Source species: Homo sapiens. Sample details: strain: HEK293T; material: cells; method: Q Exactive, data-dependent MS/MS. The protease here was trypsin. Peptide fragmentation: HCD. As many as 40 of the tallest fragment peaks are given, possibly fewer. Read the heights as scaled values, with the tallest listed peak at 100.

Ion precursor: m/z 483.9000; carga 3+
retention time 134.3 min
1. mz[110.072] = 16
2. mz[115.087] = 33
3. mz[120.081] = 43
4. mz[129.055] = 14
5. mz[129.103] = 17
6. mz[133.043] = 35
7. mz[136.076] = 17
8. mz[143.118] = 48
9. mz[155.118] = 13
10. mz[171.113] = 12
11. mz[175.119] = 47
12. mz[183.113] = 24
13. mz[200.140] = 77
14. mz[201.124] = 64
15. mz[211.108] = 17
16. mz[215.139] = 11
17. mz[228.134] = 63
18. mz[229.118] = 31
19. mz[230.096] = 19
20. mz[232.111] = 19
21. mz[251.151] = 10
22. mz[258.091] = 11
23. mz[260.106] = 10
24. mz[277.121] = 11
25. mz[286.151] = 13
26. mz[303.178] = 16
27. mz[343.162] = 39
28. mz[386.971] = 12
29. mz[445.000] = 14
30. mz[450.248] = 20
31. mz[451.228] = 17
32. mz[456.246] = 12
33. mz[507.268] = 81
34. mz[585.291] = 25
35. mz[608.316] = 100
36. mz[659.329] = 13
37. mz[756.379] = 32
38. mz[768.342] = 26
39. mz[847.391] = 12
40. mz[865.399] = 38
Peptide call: NLDLEPC[Carbamidomethyl]TGFQR
Probability: 0.99
Monoisotopic mass: 1448.6718 Da | Error: +4.4 ppm | Share of listed intensity explained: 70% | Cleavages seen: 10 of 11
Identified fragments: 120.081 is immonium F; 133.043 is immonium C(cam); 175.119 is y1; 200.140 is a2; 201.124 is LD-CO internal; 211.108 is b2-NH3; 228.134 is b2; 229.118 is LD internal; 230.096 is PC[Carbamidomethyl]-CO internal; 258.091 is PC[Carbamidomethyl] internal; 286.151 is y2-NH3; 303.178 is y2; 343.162 is b3; 450.248 is y3; 456.246 is b4; 507.268 is y4; 585.291 is b5; 608.316 is y5; 768.342 is y6; 847.391 is y7-H2O; 865.399 is y7